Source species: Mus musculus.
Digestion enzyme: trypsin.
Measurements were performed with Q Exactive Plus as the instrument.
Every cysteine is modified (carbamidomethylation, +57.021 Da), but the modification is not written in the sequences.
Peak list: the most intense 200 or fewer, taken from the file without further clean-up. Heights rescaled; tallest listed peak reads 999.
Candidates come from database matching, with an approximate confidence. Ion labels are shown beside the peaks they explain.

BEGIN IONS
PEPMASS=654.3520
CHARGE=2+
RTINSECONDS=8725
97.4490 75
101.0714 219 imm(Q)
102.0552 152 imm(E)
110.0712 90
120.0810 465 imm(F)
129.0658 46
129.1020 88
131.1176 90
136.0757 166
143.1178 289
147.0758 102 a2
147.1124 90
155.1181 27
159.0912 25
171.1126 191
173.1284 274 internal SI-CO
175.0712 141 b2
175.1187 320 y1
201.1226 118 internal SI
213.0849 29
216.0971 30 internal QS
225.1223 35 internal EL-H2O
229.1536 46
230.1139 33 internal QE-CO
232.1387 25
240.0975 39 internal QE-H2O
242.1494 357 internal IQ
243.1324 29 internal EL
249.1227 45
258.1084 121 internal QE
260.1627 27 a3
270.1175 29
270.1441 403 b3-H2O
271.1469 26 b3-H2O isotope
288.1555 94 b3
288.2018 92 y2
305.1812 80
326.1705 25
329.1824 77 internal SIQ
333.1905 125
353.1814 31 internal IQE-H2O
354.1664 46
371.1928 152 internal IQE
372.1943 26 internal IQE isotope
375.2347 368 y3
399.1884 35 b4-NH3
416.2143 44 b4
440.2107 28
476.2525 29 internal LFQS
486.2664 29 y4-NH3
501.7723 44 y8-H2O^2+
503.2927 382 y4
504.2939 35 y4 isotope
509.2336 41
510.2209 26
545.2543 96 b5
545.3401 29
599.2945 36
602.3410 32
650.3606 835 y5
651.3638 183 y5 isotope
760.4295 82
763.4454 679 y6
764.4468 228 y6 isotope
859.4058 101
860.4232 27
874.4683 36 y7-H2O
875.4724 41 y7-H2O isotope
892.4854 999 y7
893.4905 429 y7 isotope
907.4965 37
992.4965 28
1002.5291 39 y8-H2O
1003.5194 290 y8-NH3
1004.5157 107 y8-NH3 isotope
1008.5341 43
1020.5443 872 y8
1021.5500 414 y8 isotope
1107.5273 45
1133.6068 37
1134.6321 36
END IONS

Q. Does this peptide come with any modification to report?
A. None to report.

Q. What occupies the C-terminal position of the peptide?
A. Arginine (R)

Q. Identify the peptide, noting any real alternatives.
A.
1. SSIQELFQSIR (prob. 99%)

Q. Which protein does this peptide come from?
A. Dedicator of cytokinesis protein 3 (Dock3, Q8CIQ7), residues 757 to 767.

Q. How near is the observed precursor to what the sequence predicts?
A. +1.0 ppm, based on a calculated m/z of 654.3513.